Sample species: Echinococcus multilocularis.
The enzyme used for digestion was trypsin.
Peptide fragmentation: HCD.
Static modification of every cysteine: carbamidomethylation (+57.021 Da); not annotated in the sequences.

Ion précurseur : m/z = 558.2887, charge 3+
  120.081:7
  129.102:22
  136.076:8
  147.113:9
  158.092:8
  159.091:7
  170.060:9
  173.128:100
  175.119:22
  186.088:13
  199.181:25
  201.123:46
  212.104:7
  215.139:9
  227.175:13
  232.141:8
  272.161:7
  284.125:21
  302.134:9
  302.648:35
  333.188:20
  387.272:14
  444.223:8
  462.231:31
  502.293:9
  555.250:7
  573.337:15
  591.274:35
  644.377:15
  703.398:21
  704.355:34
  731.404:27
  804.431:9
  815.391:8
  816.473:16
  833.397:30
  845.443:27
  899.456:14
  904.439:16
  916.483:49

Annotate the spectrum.
- y1 +R, 175.119
- y2 +G, 232.141
- y3 +T, 333.188
- y4 +E, 462.231
- y5 +E, 591.274
- y6 +L, 704.355
- y7 +E, 833.397
- y8 +A, 904.439
- b2 +IL, 227.175
- y1-NH3, 158.092
- y4-H2O, 444.223
- y7-H2O, 815.391
- a2, 199.181

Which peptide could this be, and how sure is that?
#1 ILGQTQQAELEETGR, 99%

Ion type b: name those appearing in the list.
b2.

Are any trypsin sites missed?
Zero missed sites.

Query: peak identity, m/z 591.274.
The ion y5 gives the peak at m/z 591.274; it corresponds to the last 5 residues (EETGR), charge 1+.